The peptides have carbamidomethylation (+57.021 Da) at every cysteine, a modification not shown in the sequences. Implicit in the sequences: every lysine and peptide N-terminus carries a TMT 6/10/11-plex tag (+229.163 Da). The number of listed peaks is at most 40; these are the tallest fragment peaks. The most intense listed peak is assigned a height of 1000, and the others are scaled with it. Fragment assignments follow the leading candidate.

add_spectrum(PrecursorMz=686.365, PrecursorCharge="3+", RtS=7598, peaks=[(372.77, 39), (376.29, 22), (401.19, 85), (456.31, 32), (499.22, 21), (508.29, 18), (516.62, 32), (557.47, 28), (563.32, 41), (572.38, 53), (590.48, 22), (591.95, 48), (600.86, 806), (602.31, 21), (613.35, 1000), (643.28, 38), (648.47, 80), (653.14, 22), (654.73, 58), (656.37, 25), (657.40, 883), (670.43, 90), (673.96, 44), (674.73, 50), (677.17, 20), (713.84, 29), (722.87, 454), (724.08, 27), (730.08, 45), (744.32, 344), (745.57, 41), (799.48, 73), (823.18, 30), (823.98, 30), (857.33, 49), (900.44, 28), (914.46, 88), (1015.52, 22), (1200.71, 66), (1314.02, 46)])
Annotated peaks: 401.19 (y3), 613.35 (y5), 744.32 (y6), 372.77 (y6++), 857.33 (y7), 914.46 (y8), 456.31 (b2), 557.47 (b3), 670.43 (b4), 799.48 (b5), 900.44 (b6), 1015.52 (b7), 572.38 (b8++), 1200.71 (b9), 600.86 (b9++), 657.40 (b10++), 722.87 (b11++), 499.22 (y4-NH3), 563.32 (b8-H2O++), 591.95 (b9-H2O++), 648.47 (b10-H2O++), 713.84 (b11-H2O++)
Best hit: LITIETDQGLMPDPER
Posterior probability: 99%
Elemental formula: C86[13C]4H150N21[15N]O30S
Protein match: Pre-mRNA-splicing factor RSE1 (PAPYR_6125, A0ABQ8UH97)
Location: 801-816
Protein's organism: Paratrimastix pyriformis
Measured neutral mass: 2056.073 Da

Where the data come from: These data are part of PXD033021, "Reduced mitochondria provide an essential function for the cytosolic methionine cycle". Sample from Paratrimastix pyriformis. Experimental condition: material: cells; tmt channels: differential centrifugation subcellular fractions (LOPIT). The proteins were cleaved with trypsin. Setup: Orbitrap Fusion, CID. Fragment m/z values are accurate only to about 0.5.